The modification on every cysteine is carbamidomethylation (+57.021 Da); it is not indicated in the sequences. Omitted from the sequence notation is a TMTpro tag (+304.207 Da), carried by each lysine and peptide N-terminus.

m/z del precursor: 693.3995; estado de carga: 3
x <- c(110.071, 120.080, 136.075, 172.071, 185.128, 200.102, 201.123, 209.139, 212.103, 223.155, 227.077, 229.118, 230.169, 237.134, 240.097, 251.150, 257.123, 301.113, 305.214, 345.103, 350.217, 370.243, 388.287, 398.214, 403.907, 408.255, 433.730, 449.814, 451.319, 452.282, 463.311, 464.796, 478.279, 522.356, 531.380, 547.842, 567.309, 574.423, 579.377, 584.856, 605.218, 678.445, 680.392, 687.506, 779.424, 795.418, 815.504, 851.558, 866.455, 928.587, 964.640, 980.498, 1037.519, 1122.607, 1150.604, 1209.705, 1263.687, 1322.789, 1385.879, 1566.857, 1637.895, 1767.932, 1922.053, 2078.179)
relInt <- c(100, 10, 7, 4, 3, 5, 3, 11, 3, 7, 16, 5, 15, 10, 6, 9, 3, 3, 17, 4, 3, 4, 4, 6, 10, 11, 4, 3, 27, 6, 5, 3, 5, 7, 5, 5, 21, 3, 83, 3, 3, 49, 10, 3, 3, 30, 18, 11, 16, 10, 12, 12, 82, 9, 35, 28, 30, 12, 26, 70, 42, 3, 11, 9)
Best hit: FDIDANGILHVGAK
Chance of being right: 0.99
Could also be: none in contention
Theoretical neutral mass: 2077.1817 Da; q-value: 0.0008; Precursor neutral mass: 2077.177 Da; Residues whose order the peaks leave open: none
Interpreted peaks:
| m/z | ion |
|---|---|
| 451.319 | y1 |
| 522.356 | y2 |
| 579.377 | y3 |
| 678.445 | y4 |
| 815.504 | y5 |
| 408.255 | y5++ |
| 928.587 | y6 |
| 464.796 | y6++ |
| 452.282 | b1 |
| 567.309 | b2 |
| 680.392 | b3 |
| 795.418 | b4 |
| 866.455 | b5 |
| 980.498 | b6 |
| 1037.519 | b7 |
| 1150.604 | b8 |
| 1263.687 | b9 |
| 1122.607 | a8 |
| 2078.179 | p |
| 172.071 | int NG |
| 201.123 | int DI-CO |
| 209.139 | int HV-CO |
| 223.155 | int LH-CO |
| 229.118 | int DI |
| 237.134 | int HV |
| 251.150 | int LH |
| 301.113 | int DAN |
| 350.217 | int LHV |
| 110.071 | imm H |
| 120.080 | imm F |
| 305.214 | intact tag |

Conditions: Enzyme: trypsin. The data come from Orbitrap Exploris 480. The peak lists were processed by MaxQuant, which moves fragments of known charge to their 1+ m/z.